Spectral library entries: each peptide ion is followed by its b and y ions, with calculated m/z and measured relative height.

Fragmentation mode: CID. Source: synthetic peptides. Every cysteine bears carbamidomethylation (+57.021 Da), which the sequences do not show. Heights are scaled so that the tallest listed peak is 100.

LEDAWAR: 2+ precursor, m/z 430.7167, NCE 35
[175.119:4] [y1]
[243.134:40] [b2]
[246.156:5] [y2]
[358.161:8] [b3]
[503.272:9] [y4]
[615.277:2] [b5]
[618.299:100] [y5]
[686.314:1] [b6]
[747.342:7] [y6]

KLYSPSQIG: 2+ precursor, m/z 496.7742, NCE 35
[189.123:9] [y2]
[242.186:2] [b2]
[295.171:1] [b5²⁺]
[402.716:8] [b7²⁺]
[404.214:1] [y4]
[405.250:16] [b3]
[459.258:100] [b8²⁺]
[492.282:2] [b4]
[588.299:14] [y6]
[589.334:3] [b5]
[676.366:2] [b6]
[751.362:2] [y7]
[804.425:43] [b7]

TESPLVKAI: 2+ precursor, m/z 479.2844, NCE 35
[203.139:27] [y2]
[231.098:60] [b2]
[272.197:4] [y5²⁺]
[318.130:36] [b3]
[320.723:9] [y6²⁺]
[331.234:27] [y3]
[364.239:40] [y7²⁺]
[413.737:44] [b8²⁺]
[415.182:5] [b4]
[428.761:2] [y8²⁺]
[430.302:9] [y4]
[528.266:4] [b5]
[543.386:4] [y5]
[627.335:20] [b6]
[640.439:53] [y6]
[727.471:100] [y7]
[755.430:5] [b7]
[826.467:24] [b8]

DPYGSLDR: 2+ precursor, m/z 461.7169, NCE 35
[175.119:4] [y1]
[213.087:12] [b2]
[290.146:6] [y2]
[355.677:53] [y6²⁺]
[376.150:32] [b3]
[403.230:13] [y3]
[404.203:26] [y7²⁺]
[433.172:12] [b4]
[490.262:26] [y4]
[520.204:6] [b5]
[547.283:100] [y5]
[633.288:3] [b6]
[710.347:47] [y6]
[748.315:5] [b7]

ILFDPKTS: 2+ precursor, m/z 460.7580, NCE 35
[207.098:1] [y2]
[227.175:35] [b2]
[347.674:3] [y6²⁺]
[374.244:5] [b3]
[404.216:1] [y7²⁺]
[432.245:22] [y4]
[489.271:11] [b4]
[547.272:10] [y5]
[694.341:100] [y6]
[714.419:3] [b6]
[807.425:3] [y7]
[815.466:3] [b7]

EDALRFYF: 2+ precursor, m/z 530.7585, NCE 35
[166.086:79] [y1]
[245.077:36] [b2]
[293.153:11] [b5²⁺]
[316.114:46] [b3]
[316.663:11] [y4²⁺]
[329.150:64] [y2]
[366.687:4] [b6²⁺]
[408.724:18] [y6²⁺]
[429.198:14] [b4]
[448.219:54] [b7²⁺]
[466.237:43] [y7²⁺]
[476.218:61] [y3]
[585.299:18] [b5]
[632.319:100] [y4]
[732.367:29] [b6]
[745.403:32] [y5]
[816.440:50] [y6]
[895.431:100] [b7]
[931.467:11] [y7]

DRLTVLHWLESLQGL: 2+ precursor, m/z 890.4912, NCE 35
[317.182:4] [y3]
[385.219:1] [b3]
[418.243:1] [b7²⁺]
[430.266:2] [y4]
[486.267:2] [b4]
[511.283:7] [b8²⁺]
[517.298:4] [y5]
[541.785:4] [y9²⁺]
[567.825:5] [b9²⁺]
[585.336:13] [b5]
[632.346:19] [b10²⁺]
[646.341:6] [y6]
[675.862:21] [b11²⁺]
[698.420:32] [b6]
[732.404:8] [b12²⁺]
[754.927:2] [y13²⁺]
[759.425:13] [y7]
[796.433:100] [b13²⁺]
[824.944:58] [b14²⁺]
[832.978:22] [y14²⁺]
[835.478:51] [b7]
[945.504:17] [y8]
[1021.558:27] [b8]
[1082.563:24] [y9]
[1134.642:25] [b9]
[1195.647:13] [y10]
[1263.684:20] [b10]
[1294.715:2] [y11]
[1350.716:5] [b11]
[1395.763:1] [y12]
[1463.801:14] [b12]

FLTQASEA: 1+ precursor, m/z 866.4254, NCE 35
[490.266:6] [b4]
[505.225:7] [y5]
[561.303:35] [b5]
[606.273:21] [y6]
[648.335:23] [b6]
[777.378:100] [b7]

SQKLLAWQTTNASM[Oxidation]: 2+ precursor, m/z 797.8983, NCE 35
[253.085:11] [y2]
[324.122:6] [y3]
[344.193:6] [b3]
[438.165:9] [y4]
[457.277:18] [b4]
[528.795:2] [b9²⁺]
[539.213:15] [y5]
[570.361:62] [b5]
[636.341:3] [b11²⁺]
[640.261:49] [y6]
[641.398:97] [b6]
[671.859:9] [b12²⁺]
[690.353:8] [y12²⁺]
[715.375:22] [b13²⁺]
[754.382:3] [y13²⁺]
[768.319:94] [y7]
[827.477:98] [b7]
[954.399:100] [y8]
[955.536:91] [b8]
[1025.436:66] [y9]
[1056.584:20] [b9]
[1138.520:16] [y10]
[1157.631:16] [b10]
[1251.604:8] [y11]
[1271.674:15] [b11]
[1342.711:33] [b12]
[1379.699:6] [y12]
[1429.743:17] [b13]

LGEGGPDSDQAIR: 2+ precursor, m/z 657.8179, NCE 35
[288.203:10] [y2]
[300.155:9] [b3]
[357.177:7] [b4]
[359.240:15] [y3]
[414.198:7] [b5]
[451.222:22] [y8²⁺]
[479.733:11] [y9²⁺]
[487.299:31] [y4]
[508.244:15] [y10²⁺]
[511.251:1] [b6]
[572.765:20] [y11²⁺]
[601.276:27] [y12²⁺]
[602.326:28] [y5]
[626.278:14] [b7]
[689.358:42] [y6]
[713.310:3] [b8]
[804.385:8] [y7]
[828.337:15] [b9]
[901.437:100] [y8]
[956.396:4] [b10]
[958.459:41] [y9]
[1015.480:64] [y10]
[1027.433:5] [b11]
[1140.517:13] [b12]
[1144.523:3] [y11]
[1201.544:4] [y12]